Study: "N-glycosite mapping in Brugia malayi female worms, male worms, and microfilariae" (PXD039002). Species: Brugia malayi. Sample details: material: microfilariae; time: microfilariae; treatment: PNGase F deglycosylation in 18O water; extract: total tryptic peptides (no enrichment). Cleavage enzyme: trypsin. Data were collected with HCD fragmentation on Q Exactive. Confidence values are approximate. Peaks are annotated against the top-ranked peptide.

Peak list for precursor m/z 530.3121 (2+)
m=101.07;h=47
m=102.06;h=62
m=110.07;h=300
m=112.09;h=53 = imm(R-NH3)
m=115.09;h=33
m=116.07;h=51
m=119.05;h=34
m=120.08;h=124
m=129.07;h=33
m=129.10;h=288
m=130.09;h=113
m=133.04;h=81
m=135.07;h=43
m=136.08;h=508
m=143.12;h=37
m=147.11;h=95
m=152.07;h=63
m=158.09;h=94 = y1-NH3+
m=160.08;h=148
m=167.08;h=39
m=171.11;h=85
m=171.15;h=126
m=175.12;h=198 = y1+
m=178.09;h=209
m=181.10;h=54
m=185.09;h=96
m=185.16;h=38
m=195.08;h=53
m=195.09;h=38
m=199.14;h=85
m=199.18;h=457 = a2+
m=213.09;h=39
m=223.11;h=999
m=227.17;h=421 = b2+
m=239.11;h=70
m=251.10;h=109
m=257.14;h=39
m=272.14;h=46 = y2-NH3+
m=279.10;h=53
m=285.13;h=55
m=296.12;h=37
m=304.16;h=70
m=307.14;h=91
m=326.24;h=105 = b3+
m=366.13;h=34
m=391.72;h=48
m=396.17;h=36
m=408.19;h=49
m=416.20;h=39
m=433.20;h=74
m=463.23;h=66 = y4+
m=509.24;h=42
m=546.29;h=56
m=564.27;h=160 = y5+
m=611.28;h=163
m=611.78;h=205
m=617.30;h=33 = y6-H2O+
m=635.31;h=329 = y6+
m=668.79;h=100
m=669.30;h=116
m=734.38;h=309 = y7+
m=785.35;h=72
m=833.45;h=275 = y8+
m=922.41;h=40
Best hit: LLVVATSSNR
Match confidence: very high, 99%
Precursor mass error: +1.2 ppm; Matched intensity: 32%; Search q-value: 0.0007; Protein: Vesicle-fusing ATPase (Bma-nsf-1, A0A0K0IYW6); Measured neutral mass: 1058.610 Da; Order taken from the database: S7-N9
Probably co-isolated: SYDPTTHFETTC(cam)K [z=3] - y1+ 147.11, b2+ 251.10, y2+ 307.14, b3+ 366.13, y3+ 408.19, y4+ 509.24, y6+ 785.35, y7+ 922.41